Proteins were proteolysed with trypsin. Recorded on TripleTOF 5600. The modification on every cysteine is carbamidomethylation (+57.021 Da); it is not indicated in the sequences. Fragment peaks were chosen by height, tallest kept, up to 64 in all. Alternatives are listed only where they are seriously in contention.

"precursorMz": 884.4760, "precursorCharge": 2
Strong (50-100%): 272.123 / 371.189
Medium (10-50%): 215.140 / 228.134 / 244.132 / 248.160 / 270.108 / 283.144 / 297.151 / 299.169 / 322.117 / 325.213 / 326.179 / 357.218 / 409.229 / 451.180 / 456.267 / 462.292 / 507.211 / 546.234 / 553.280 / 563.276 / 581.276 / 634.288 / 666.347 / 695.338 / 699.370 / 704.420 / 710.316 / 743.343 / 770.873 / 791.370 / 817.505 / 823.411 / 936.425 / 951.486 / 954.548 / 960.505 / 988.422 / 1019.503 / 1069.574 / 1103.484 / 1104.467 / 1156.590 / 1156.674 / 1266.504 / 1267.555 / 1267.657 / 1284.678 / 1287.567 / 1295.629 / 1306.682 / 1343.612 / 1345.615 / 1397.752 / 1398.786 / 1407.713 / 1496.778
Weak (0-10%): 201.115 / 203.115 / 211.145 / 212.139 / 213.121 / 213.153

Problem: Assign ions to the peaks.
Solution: 248.160 -> y2; 462.292 -> y4; 704.420 -> y6; 817.505 -> y7; 954.548 -> y8; 1069.574 -> y9; 1284.678 -> y11; 1397.752 -> y12; 272.123 -> b3; 371.189 -> b4; 699.370 -> b7; 1306.682 -> b12; 1407.713 -> b13; 1267.657 -> y11-NH3; 244.132 -> a3

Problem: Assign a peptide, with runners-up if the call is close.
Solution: GDVVLQSDHIIETLTK (confidence 99%)

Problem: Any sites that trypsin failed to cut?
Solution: None present.